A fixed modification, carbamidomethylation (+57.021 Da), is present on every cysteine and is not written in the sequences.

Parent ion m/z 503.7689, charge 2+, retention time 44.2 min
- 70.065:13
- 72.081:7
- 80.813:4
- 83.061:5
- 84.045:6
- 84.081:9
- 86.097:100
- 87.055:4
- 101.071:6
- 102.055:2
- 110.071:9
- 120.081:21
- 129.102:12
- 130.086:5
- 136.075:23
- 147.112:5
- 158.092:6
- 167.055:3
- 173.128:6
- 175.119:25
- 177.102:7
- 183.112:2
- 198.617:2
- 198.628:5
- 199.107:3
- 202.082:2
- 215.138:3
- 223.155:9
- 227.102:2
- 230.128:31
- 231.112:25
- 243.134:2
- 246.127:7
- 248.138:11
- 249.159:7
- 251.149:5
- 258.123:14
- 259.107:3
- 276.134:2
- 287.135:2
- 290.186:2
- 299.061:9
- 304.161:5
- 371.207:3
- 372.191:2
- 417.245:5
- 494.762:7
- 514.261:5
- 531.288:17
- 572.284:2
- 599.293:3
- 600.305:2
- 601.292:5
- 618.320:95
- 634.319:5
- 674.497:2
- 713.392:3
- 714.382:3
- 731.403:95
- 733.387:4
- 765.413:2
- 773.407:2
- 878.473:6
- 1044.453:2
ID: QFLSNLER [0.99]
Modified residues: none
Chemical formula: C44H71N13O14
Precursor error: -1.1 ppm
Explained intensity: 66%
Bond coverage: 7 of 7
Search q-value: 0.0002
Source protein: Caprin-1 (G4VEP8)
Position in protein: 13-20
Taxon: Schistosoma mansoni
Order taken from the database: none
Explained peaks:
mz,ion
84.045,E-H2O immonium
86.097,L/I immonium
87.055,N immonium
101.071,a1
102.055,E immonium
120.081,F immonium
158.092,y1-NH3
175.119,y1
202.082,internal SN
215.138,internal LE-CO
243.134,internal LE
248.138,a2
258.123,b2-H2O
259.107,b2-NH3
276.134,b2
287.135,y2-NH3
304.161,y2
371.207,b3-H2O
372.191,b3-NH3
417.245,y3
494.762,p-H2O 2+
514.261,y4-NH3
531.288,y4
572.284,b5-H2O
600.305,y5-H2O
601.292,y5-NH3
618.320,y5
713.392,y6-H2O
714.382,y6-NH3
731.403,y6
878.473,y7

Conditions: Source organism: Schistosoma mansoni. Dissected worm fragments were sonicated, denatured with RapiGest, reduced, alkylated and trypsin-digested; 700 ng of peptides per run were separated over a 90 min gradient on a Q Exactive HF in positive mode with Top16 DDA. The sample: material: esophageal fragment of adult worm; time: adult, 45 days after mouse infection. Proteins were digested with trypsin. Tandem mass spectra were obtained on Q Exactive HF.